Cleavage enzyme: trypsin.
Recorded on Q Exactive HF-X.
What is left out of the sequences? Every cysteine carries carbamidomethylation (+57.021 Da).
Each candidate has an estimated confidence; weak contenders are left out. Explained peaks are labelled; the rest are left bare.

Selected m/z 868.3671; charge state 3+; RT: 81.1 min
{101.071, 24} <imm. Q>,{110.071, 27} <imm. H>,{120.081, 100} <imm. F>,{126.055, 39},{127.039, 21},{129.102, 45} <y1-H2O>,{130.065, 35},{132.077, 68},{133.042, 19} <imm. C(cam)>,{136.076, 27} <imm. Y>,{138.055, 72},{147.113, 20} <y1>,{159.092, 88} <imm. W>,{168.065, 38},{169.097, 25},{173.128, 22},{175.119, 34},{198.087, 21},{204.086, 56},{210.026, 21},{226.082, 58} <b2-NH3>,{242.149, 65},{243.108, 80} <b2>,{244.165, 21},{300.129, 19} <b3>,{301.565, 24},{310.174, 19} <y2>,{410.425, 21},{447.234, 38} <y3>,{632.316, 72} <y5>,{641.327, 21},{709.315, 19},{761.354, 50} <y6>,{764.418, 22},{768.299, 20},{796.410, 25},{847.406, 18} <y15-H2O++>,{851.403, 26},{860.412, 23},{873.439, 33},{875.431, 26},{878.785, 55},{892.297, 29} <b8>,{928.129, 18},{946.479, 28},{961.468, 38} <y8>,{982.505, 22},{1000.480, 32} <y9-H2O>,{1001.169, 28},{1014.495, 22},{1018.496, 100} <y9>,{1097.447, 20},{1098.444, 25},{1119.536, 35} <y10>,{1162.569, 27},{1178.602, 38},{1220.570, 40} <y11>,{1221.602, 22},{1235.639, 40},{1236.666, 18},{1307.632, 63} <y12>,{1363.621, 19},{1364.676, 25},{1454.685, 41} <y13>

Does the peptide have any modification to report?
No.

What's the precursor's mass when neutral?
2602.079 Da, where the mass equals 3 times (m/z − 1.00728).

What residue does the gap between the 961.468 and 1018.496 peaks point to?
Taking the difference yields 57.028, in agreement with glycine (G), residue mass 57.021.

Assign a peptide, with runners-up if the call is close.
{"NQGQCGSCWAFSTTGSIEGQHYK": "90%"}

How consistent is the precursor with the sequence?
The error is -6.5 ppm relative to the theoretical m/z of 868.3728.

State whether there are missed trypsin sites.
The peptide contains none.

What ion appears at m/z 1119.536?
The peak at m/z 1119.536 belongs to y10, i.e. the last 10 residues (TGSIEGQHYK), charge 1+.

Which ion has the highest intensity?
m/z: 120.081 | Ion: imm. F | Description: the immonium ion of phenylalanine